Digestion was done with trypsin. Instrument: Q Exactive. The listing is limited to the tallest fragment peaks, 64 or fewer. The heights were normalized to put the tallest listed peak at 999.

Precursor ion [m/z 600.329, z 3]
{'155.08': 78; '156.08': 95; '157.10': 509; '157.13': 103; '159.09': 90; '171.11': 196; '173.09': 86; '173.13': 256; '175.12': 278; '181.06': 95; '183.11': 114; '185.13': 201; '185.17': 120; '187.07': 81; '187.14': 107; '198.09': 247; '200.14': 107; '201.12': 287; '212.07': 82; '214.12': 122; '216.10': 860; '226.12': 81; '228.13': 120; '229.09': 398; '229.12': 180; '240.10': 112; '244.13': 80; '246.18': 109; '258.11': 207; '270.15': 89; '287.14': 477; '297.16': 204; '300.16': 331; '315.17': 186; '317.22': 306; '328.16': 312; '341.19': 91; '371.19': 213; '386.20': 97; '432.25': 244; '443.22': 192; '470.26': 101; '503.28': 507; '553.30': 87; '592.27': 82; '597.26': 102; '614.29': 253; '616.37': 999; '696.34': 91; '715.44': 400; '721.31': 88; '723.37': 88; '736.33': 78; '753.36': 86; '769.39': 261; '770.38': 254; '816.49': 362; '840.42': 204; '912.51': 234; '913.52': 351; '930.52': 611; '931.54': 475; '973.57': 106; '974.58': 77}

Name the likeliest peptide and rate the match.
GVSQAVNNVNTVLADAVK
Confidence: probable, 95%

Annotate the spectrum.
157.10 -> b2 | 226.12 -> b3-H2O | 244.13 -> b3 | 246.18 -> y2 | 258.11 -> int ADA | 287.14 -> int SQA | 297.16 -> int VSQ-H2O | 300.16 -> int LAD | 315.17 -> int VSQ | 317.22 -> y3 | 328.16 -> int VNN | 371.19 -> int LADA | 386.20 -> int VSQA | 432.25 -> y4 | 443.22 -> b5 | 503.28 -> y5 | 616.37 -> y6 | 715.44 -> y7 | 753.36 -> b8-NH3 | 770.38 -> b8 | 816.49 -> y8 | 912.51 -> y9-H2O | 930.52 -> y9

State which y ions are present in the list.
y2, y3, y4, y5, y6, y7, y8 and y9.